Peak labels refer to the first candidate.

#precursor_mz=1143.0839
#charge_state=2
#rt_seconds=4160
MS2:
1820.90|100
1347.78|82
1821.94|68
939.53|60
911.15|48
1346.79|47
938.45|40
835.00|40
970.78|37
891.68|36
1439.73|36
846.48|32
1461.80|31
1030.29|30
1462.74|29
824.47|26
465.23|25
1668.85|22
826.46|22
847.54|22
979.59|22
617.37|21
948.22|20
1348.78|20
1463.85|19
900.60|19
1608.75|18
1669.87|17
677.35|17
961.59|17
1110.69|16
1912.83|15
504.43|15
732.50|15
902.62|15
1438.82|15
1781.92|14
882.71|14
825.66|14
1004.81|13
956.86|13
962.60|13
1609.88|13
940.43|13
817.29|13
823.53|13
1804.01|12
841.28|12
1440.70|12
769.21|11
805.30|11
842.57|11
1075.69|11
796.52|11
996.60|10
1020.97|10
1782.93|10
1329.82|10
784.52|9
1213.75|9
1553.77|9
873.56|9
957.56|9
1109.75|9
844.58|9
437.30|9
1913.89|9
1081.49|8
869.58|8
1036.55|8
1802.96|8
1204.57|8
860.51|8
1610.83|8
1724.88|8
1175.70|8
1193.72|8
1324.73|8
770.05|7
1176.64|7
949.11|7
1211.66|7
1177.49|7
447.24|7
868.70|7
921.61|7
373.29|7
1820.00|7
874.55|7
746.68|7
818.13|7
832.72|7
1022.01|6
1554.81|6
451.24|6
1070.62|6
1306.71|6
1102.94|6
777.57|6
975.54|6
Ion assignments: 373.29 [y3], 504.43 [y4], 617.37 [y5], 732.50 [y6], 846.48 [y7], 1347.78 [y12], 1461.80 [y13], 1608.75 [y14], 677.35 [b6], 824.47 [b7], 938.45 [b8], 1439.73 [b13], 1553.77 [b14], 777.57 [b14(2+)], 1668.85 [b15], 835.00 [b15(2+)], 1781.92 [b16], 891.68 [b16(2+)], 1912.83 [b17], 921.61 [b8-NH3], 825.66 [b7 isotope], 847.54 [y7 isotope], 1348.78 [y12 isotope], 1440.70 [b13 isotope], 1462.74 [y13 isotope], 1554.81 [b14 isotope], 1609.88 [y14 isotope], 1669.87 [b15 isotope], 1782.93 [b16 isotope], 1913.89 [b17 isotope]
Sequence: AKPHENFNSDSLVNDIMLLK (highly likely, 90%)
Mods: none | Theoretical neutral mass: 2284.1522 Da | Mass error: +0.5 ppm | Matched intensity: 38% | Cleavages seen: 8 of 19 | Residues the ladder does not order: A1-N6, S9-V13, L18-K20

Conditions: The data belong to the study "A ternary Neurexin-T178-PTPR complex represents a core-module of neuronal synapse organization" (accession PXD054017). Species in the dataset: Mus musculus and Rattus norvegicus. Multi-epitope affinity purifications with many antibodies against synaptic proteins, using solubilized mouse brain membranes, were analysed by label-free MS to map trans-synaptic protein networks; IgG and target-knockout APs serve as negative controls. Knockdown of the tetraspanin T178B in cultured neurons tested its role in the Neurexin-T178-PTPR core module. Conditions of this sample: material: brain membrane fraction; treatment: affinity purification with anti-NRX1-3; method: Orbitrap Elite, CID top10. Cleavage enzyme: trypsin. Fragmentation used: CID. Low-resolution MS/MS; allow 0.5 m/z on fragment masses.